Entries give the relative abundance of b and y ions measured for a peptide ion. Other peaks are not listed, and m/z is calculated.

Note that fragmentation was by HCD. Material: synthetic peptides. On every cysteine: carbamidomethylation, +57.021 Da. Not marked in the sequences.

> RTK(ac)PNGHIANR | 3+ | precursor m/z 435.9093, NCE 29
(175.119, 0.24) y(1)
(289.162, 0.05) y(2)
(305.675, 0.38) y(5)++
(334.185, 0.13) y(6)++
(348.693, 0.11) b(6)++
(360.199, 0.93) y(3)
(417.222, 0.43) b(7)++
(428.262, 0.42) b(3)
(439.733, 0.06) y(8)++
(473.283, 1.00) y(4)
(473.764, 0.04) b(8)++
(610.342, 0.21) y(5)
(639.357, 0.21) b(5)
(667.363, 0.15) y(6)
(696.379, 0.51) b(6)
(833.438, 0.05) b(7)
(878.459, 0.10) y(8)

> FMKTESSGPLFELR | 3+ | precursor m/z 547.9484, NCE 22
(175.119, 0.03) y(1)
(279.116, 0.05) b(2)
(282.661, 0.07) y(4)++
(288.203, 0.11) y(2)
(362.670, 0.02) b(6)++
(387.729, 1.00) y(6)++
(416.240, 0.29) y(7)++
(417.246, 0.27) y(3)
(434.697, 0.11) b(8)++
(459.756, 0.05) y(8)++
(483.223, 0.18) b(9)++
(539.766, 0.18) b(10)++
(564.314, 0.86) y(4)
(613.300, 0.02) b(11)++
(637.301, 0.02) b(5)
(677.398, 0.24) y(5)
(682.364, 0.31) y(12)++
(724.333, 0.03) b(6)
(747.885, 0.07) y(13)++
(774.451, 0.31) y(6)
(811.365, 0.12) b(7)
(831.472, 0.08) y(7)
(868.387, 0.42) b(8)
(918.504, 0.03) y(8)
(1078.524, 0.06) b(10)

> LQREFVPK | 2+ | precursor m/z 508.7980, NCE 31
(147.113, 0.13) y(1)
(242.150, 0.01) b(2)
(244.166, 0.96) y(2)
(337.685, 0.02) b(5)++
(343.234, 0.02) y(3)
(387.219, 0.01) b(6)++
(398.251, 0.03) b(3)
(452.256, 0.01) y(7)++
(527.294, 0.05) b(4)
(674.362, 0.26) b(5)
(773.430, 1.00) b(6)
(775.446, 0.03) y(6)
(903.505, 0.01) y(7)

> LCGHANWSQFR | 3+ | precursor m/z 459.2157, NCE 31
(175.119, 0.27) y(1)
(234.605, 0.04) b(4)++
(274.122, 0.08) b(2)
(322.187, 0.36) y(2)
(331.143, 0.01) b(3)
(450.246, 0.46) y(3)
(468.202, 0.12) b(4)
(523.252, 0.61) y(8)++
(537.278, 0.98) y(4)
(539.240, 0.11) b(5)
(551.763, 0.23) y(9)++
(631.778, 1.00) y(10)++
(653.282, 0.19) b(6)
(723.357, 0.45) y(5)
(837.400, 0.62) y(6)
(839.362, 0.03) b(7)
(908.437, 0.83) y(7)
(1045.496, 0.07) y(8)
(1102.518, 0.02) y(9)

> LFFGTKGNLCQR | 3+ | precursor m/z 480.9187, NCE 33
(175.119, 0.08) y(1)
(261.160, 0.16) b(2)
(303.178, 0.06) y(2)
(438.229, 0.30) y(7)++
(463.208, 0.17) y(3)
(488.753, 0.14) y(8)++
(517.264, 0.42) y(9)++
(576.292, 0.11) y(4)
(590.798, 0.91) y(10)++
(664.332, 0.24) y(11)++
(690.335, 0.14) y(5)
(747.357, 1.00) y(6)
(875.452, 0.18) y(7)
(976.499, 0.05) y(8)
(1033.521, 0.10) y(9)

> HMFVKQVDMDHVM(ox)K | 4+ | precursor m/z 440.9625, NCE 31
(147.113, 0.29) y(1)
(265.641, 0.18) y(4)++
(269.107, 1.00) b(2)
(294.148, 0.28) y(2)
(323.155, 0.03) y(5)++
(386.202, 0.15) b(6)++
(388.675, 0.17) y(6)++
(393.217, 0.21) y(3)
(416.175, 0.93) b(3)
(435.736, 0.04) b(7)++
(446.189, 0.30) y(7)++
(456.878, 0.03) b(11)+++
(493.250, 0.16) b(8)++
(495.723, 0.15) y(8)++
(498.248, 0.03) y(12)+++
(515.244, 0.64) b(4)
(530.276, 0.21) y(4)
(558.770, 0.03) b(9)++
(559.752, 0.06) y(9)++
(616.284, 0.15) b(10)++
(623.800, 0.03) y(10)++
(643.338, 0.16) b(5)
(645.302, 0.17) y(5)
(673.334, 0.03) y(11)++
(684.813, 0.10) b(11)++
(776.343, 0.10) y(6)
(891.370, 0.25) y(7)
(990.438, 0.03) y(8)

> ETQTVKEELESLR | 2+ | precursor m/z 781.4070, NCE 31
(175.119, 0.12) y(1)
(231.098, 0.03) b(2)
(288.203, 0.02) y(2)
(359.156, 0.06) b(3)
(375.235, 0.17) y(3)
(460.204, 0.14) b(4)
(502.275, 0.09) y(8)++
(504.278, 0.09) y(4)
(551.809, 0.05) y(9)++
(559.272, 0.04) b(5)
(602.333, 0.08) y(10)++
(617.362, 0.16) y(5)
(666.362, 0.14) y(11)++
(716.886, 0.23) y(12)++
(746.404, 0.25) y(6)
(816.410, 0.04) b(7)
(875.447, 0.61) y(7)
(945.452, 0.03) b(8)
(1003.542, 1.00) y(8)
(1058.536, 0.01) b(9)
(1102.610, 0.33) y(9)
(1187.579, 0.01) b(10)
(1203.658, 0.31) y(10)
(1331.717, 0.05) y(11)

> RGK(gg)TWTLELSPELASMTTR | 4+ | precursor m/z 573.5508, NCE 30
(175.119, 0.09) y(1)
(276.167, 0.05) y(2)
(298.147, 0.03) y(5)++
(333.666, 0.02) y(6)++
(377.214, 0.42) y(3)
(456.268, 0.04) b(3)
(479.267, 0.08) b(7)++
(503.255, 0.09) y(9)++
(508.255, 0.33) y(4)
(543.788, 0.11) b(8)++
(557.315, 0.03) b(4)
(595.287, 1.00) y(5)
(600.330, 0.15) b(9)++
(603.313, 0.05) y(11)++
(643.846, 0.37) b(10)++
(666.324, 0.60) y(6)
(692.373, 0.10) b(11)++
(693.358, 0.03) y(17)+++
(724.377, 0.03) y(13)++
(743.395, 0.09) b(5)
(756.894, 0.43) b(12)++
(779.408, 0.19) y(7)
(813.436, 0.15) b(13)++
(844.442, 0.05) b(6)
(908.451, 0.04) y(8)
(957.526, 0.07) b(7)
(1005.503, 0.05) y(9)
(1086.569, 0.08) b(8)
(1199.653, 0.10) b(9)
(1286.685, 0.14) b(10)

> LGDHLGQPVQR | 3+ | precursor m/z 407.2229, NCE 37
(171.113, 0.03) b(2)
(175.119, 0.39) y(1)
(250.153, 0.17) y(4)++
(303.178, 0.42) y(2)
(402.246, 0.43) y(3)
(423.199, 0.37) b(4)
(459.246, 0.02) b(9)++
(467.764, 0.02) y(8)++
(499.299, 1.00) y(4)
(536.283, 0.11) b(5)
(593.304, 0.11) b(6)
(627.357, 0.04) y(5)
(684.379, 0.50) y(6)
(721.363, 0.08) b(7)
(797.463, 0.24) y(7)

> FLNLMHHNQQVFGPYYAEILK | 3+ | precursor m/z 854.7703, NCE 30
(147.113, 0.15) y(1)
(260.197, 0.16) y(2)
(261.160, 0.18) b(2)
(373.281, 0.08) y(3)
(375.203, 0.23) b(3)
(488.287, 0.10) b(4)
(498.774, 0.14) y(8)++
(502.324, 0.04) y(4)
(504.248, 0.04) b(8)++
(527.284, 0.04) y(9)++
(568.277, 0.37) b(9)++
(573.361, 0.11) y(5)
(632.306, 1.00) b(10)++
(681.840, 0.40) b(11)++
(736.424, 0.12) y(6)
(755.375, 0.10) b(12)++
(756.386, 0.13) b(6)
(783.885, 0.09) b(13)++
(893.445, 0.08) b(7)
(899.487, 0.10) y(7)
(903.962, 0.09) y(15)++
(913.943, 0.10) b(15)++
(972.492, 0.12) y(16)++
(995.475, 0.05) b(16)++
(996.540, 0.33) y(8)
(1007.488, 0.09) b(8)
(1053.562, 0.47) y(9)
(1095.515, 0.03) b(18)++
(1135.547, 0.11) b(9)
(1151.576, 0.14) y(19)++
(1152.057, 0.13) b(19)++
(1200.630, 0.44) y(10)
(1263.605, 0.11) b(10)
(1299.698, 0.15) y(11)
(1362.674, 0.08) b(11)

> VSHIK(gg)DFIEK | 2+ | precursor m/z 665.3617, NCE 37
(147.113, 1.00) y(1)
(187.108, 0.09) b(2)
(276.155, 0.34) y(2)
(324.167, 0.95) b(3)
(389.239, 0.16) y(3)
(437.251, 0.25) b(4)
(536.308, 0.16) y(4)
(572.311, 0.33) y(8)++
(651.335, 0.22) y(5)
(794.416, 0.17) b(6)
(893.473, 0.40) y(6)
(941.484, 0.16) b(7)
(1006.557, 0.28) y(7)

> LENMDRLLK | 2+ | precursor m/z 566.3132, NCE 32
(147.113, 0.56) y(1)
(243.134, 0.46) b(2)
(260.197, 0.13) y(2)
(357.177, 0.13) b(3)
(373.281, 0.04) y(3)
(380.176, 0.05) b(6)++
(445.250, 0.32) y(7)++
(488.217, 0.03) b(4)
(493.260, 0.01) b(8)++
(509.771, 0.33) y(8)++
(529.382, 0.18) y(4)
(603.244, 0.03) b(5)
(644.409, 0.18) y(5)
(759.345, 0.16) b(6)
(775.449, 0.21) y(6)
(872.429, 0.33) b(7)
(889.492, 1.00) y(7)
(985.514, 0.34) b(8)
(1018.535, 0.28) y(8)